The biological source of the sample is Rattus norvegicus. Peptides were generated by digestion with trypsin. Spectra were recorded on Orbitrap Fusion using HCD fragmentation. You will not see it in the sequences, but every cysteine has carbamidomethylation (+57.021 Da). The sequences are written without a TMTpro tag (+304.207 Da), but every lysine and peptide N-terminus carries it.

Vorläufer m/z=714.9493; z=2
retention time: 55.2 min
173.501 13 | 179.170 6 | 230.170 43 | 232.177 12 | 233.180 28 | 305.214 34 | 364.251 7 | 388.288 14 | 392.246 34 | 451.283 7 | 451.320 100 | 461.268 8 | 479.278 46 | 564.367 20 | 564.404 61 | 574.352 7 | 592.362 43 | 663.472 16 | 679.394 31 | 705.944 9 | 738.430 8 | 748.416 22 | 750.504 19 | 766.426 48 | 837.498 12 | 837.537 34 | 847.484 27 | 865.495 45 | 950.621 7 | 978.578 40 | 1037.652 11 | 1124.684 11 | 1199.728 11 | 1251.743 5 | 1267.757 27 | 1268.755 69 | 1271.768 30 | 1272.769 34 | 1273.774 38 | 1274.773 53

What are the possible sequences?
1. SSISSVLK [99%]

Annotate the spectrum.
y1 451.320, y2 564.404, b5 766.426, b2 479.278, b6 865.495, b3 592.362, b7 978.578, b1 392.246, y5 837.537, cleaved tag 305.214, b4 679.394, b6-H2O 847.484, b5-H2O 748.416, a3 564.367, y4 750.504, y3 663.472, a6 837.498, y7 1037.652, precursor-H2O 2+ 705.944, b2-H2O 461.268, a5 738.430, a1 364.251, b3-H2O 574.352, y6 950.621, a2 451.283